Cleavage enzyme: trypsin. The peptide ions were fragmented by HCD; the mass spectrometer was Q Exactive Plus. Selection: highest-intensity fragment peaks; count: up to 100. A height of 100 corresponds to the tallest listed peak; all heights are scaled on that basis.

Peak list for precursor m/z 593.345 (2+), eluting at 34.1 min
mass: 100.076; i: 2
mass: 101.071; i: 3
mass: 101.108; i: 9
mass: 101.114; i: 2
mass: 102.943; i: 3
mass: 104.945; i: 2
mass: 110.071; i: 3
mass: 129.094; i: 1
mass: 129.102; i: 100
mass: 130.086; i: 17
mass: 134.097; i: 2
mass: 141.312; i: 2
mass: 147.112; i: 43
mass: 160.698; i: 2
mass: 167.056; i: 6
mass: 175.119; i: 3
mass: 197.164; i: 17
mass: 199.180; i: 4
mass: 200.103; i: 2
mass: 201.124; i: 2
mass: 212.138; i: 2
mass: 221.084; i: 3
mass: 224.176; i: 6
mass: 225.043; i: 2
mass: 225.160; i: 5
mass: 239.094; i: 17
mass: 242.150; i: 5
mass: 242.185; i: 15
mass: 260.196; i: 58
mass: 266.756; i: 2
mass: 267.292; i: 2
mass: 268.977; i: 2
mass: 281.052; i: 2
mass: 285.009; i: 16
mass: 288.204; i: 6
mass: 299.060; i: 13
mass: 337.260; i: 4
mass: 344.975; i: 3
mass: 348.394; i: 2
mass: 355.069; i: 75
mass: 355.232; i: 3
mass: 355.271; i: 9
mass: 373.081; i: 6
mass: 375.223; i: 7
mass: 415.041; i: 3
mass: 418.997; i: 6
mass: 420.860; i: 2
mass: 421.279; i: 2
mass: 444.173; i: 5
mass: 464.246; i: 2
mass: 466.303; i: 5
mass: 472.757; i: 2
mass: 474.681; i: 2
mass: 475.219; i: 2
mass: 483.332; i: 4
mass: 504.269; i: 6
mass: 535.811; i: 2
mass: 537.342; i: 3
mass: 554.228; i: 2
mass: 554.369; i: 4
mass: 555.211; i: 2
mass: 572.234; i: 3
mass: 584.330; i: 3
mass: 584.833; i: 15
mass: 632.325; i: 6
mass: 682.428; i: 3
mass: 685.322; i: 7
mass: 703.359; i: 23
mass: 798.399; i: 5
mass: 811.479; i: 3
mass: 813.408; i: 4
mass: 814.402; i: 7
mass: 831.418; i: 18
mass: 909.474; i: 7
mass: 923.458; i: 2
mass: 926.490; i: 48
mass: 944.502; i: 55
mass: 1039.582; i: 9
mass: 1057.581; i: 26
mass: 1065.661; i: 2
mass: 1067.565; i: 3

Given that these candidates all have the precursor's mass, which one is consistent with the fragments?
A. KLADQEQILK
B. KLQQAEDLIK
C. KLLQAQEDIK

Candidate C: KLLQAQEDIK.

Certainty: 99%
Peak annotations: 101.071 -> imm(Q) | 101.108 -> a(1)+ | 129.102 -> y(1)-H2O+ | 130.086 -> y(1)-NH3+ | 147.112 -> y(1)+ | 200.103 -> int. QA | 224.176 -> b(2)-H2O+ | 225.160 -> b(2)-NH3+ | 242.150 -> int. LQ | 242.185 -> b(2)+ | 260.196 -> y(2)+ | 337.260 -> b(3)-H2O+ | 355.232 -> int. LLQ | 355.271 -> b(3)+ | 375.223 -> y(3)+ | 444.173 -> int. AQED | 464.246 -> y(8)-NH3++ | 466.303 -> b(4)-NH3+ | 472.757 -> y(8)++ | 483.332 -> b(4)+ | 504.269 -> y(4)+ | 537.342 -> b(5)-NH3+ | 554.369 -> b(5)+ | 584.330 -> p-H2O++ | 584.833 -> p-NH3++ | 632.325 -> y(5)+ | 682.428 -> b(6)+ | 703.359 -> y(6)+ | 811.479 -> b(7)+ | 813.408 -> y(7)-H2O+ | 814.402 -> y(7)-NH3+ | 831.418 -> y(7)+ | 909.474 -> b(8)-NH3+ | 926.490 -> b(8)+ | 944.502 -> y(8)+ | 1039.582 -> b(9)+ | 1057.581 -> y(9)+